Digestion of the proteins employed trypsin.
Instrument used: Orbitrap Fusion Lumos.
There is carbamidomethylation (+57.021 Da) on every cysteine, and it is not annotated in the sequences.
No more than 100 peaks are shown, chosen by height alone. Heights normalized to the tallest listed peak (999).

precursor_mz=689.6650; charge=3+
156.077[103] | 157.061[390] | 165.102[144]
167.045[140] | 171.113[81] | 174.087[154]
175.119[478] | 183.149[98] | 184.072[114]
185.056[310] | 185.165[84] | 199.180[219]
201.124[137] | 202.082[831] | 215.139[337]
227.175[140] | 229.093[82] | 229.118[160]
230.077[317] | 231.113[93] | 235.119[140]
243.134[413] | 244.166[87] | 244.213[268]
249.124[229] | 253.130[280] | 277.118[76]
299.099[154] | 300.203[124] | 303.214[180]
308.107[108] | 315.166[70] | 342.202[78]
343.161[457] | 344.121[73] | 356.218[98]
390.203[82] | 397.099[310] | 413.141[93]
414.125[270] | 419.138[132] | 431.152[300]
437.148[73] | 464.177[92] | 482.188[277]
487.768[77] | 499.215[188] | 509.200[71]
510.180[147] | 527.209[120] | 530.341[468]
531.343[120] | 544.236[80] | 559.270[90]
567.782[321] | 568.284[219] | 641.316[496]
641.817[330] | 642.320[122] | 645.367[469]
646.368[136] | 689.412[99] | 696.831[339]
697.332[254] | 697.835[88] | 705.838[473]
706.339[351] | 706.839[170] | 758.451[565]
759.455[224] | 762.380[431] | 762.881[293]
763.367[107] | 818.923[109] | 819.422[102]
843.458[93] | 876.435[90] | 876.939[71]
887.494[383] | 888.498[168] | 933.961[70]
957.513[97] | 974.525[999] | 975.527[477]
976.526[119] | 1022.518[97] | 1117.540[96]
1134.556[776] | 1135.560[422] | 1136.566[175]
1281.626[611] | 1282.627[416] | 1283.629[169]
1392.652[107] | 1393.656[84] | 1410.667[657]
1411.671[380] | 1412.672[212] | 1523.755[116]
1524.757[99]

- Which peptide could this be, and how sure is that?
  SNNDLIEFCSELDNLKR
Confidence in the match: secure, 99%

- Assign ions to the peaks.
  y1 175.119, y2 303.214, y4 530.341, y5 645.367, y6 758.451, y7 887.494, y8 974.525, y8++ 487.768, y9 1134.556, y9++ 567.782, y10 1281.626, y10++ 641.316, y11 1410.667, y11++ 705.838, y12 1523.755, y12++ 762.380, y13++ 818.923, y14++ 876.435, b2 202.082, b4 431.152, b5 544.236, y9-NH3 1117.540, y9-NH3++ 559.270, y11-H2O 1392.652, y11-H2O++ 696.831, b2-H2O 184.072, b2-NH3 185.056, b3-NH3 299.099, b4-H2O 413.141, b4-NH3 414.125, b5-NH3 527.209, a2 174.087, int. LI-CO 199.180, int. DL-CO 201.124, int. IE-CO 215.139, int. LI 227.175, int. NN 229.093, int. DL 229.118, int. ND 230.077, int. IE 243.134, int. EF-CO 249.124, int. EF 277.118, int. FC 308.107, int. DLI 342.202, int. NDL 343.161, int. NND 344.121, int. LIE 356.218, int. IEF 390.203, int. EFC-H2O 419.138, int. EFC 437.148, y4 isotope 531.343, y9++ isotope 568.284, y10++ isotope 641.817, y10++ 2nd isotope 642.320, y5 isotope 646.368, y11-H2O++ isotope 697.332, y11-H2O++ 2nd isotope 697.835, y11++ isotope 706.339, y11++ 2nd isotope 706.839, y6 isotope 759.455, y12++ isotope 762.881, y13++ isotope 819.422, y14++ isotope 876.939, y7 isotope 888.498, y8 isotope 975.527, y8 2nd isotope 976.526, y9 isotope 1135.560, y9 2nd isotope 1136.566, y10 isotope 1282.627, y10 2nd isotope 1283.629, y11-H2O isotope 1393.656, y11 isotope 1411.671, y11 2nd isotope 1412.672, y12 isotope 1524.757

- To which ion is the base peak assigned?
  For m/z 974.525, the assignment is y8: the last 8 residues (SELDNLKR), charge 1+.

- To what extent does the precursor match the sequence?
  theoretical_mz=689.6652; error=-0.3 ppm.

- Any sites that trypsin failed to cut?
  1 left uncut: after K16.

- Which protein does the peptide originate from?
  Uncharacterized protein (EHI_050590, C4LTT1), residues 43 to 59.